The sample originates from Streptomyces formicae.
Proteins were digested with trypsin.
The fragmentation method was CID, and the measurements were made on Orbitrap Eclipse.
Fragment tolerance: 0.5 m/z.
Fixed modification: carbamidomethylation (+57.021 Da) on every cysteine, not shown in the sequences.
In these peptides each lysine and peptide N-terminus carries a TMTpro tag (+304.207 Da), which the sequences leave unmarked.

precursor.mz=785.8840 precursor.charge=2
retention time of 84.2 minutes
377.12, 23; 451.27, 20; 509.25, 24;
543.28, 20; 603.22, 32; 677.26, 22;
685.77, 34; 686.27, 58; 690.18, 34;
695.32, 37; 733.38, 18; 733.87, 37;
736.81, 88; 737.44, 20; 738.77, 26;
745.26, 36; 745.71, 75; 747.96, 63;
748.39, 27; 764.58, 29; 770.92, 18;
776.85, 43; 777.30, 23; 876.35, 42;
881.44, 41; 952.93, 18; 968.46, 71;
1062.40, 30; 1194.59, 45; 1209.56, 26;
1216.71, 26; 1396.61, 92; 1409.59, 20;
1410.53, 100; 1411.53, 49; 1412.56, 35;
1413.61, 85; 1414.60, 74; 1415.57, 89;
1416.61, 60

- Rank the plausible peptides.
  GFWWSPESDR
Chance of being right: 99%

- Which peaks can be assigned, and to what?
  - b9, 1396.61
- b5, 968.46
- b7, 1194.59
- parent-H2O^2+, 776.85
- y7, 876.35
- b4, 881.44
- b3, 695.32
- y6, 690.18
- y5, 603.22
- y8, 1062.40
- y9, 1209.56
- b2, 509.25
- y3, 377.12
- b3-H2O, 677.26

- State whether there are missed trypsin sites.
  It has none.